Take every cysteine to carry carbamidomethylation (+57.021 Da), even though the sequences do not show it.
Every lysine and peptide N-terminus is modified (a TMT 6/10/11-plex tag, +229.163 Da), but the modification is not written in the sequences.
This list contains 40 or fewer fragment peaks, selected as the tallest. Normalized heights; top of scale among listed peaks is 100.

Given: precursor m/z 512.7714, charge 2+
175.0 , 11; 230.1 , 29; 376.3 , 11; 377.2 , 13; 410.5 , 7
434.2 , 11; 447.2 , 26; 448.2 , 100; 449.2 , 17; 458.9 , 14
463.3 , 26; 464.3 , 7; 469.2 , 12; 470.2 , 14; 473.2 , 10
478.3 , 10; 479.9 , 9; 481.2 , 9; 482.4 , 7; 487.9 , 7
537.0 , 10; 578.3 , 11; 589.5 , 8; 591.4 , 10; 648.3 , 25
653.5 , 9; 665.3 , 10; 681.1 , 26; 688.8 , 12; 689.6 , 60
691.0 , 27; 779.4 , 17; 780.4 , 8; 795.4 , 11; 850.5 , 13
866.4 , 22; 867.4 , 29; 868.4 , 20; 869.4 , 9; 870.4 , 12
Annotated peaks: {"175.0": "y1 +R", "447.2": "y4 +SNA", "591.4": "y6 +SG", "648.3": "y7 +G", "377.2": "b1 +F", "434.2": "b2 +G", "578.3": "b4 +SG", "665.3": "b5 +S", "779.4": "b6 +N", "850.5": "b7 +A", "780.4": "b6 isotope"}
Rank 1: FGSGSNAR [0.99]
Error: -1.8 ppm
Bonds covered: 6 of 7

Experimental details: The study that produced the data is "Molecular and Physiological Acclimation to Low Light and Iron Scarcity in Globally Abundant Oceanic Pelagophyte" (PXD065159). The biological material was derived from Pelagomonas calceolata. Conditions of this sample: strain: CCMP1756; material: cells; medium: Aquil synthetic seawater; mixed conditions: iron replete, deplete and resupply at high and low light, day and night, plus pooled reference; fraction: 10. The peptides result from digestion with trypsin. Mass spectrometer: LTQ Orbitrap Velos. Fragmentation method: CID. Fragments were measured at unit resolution, so match them within 0.5 m/z.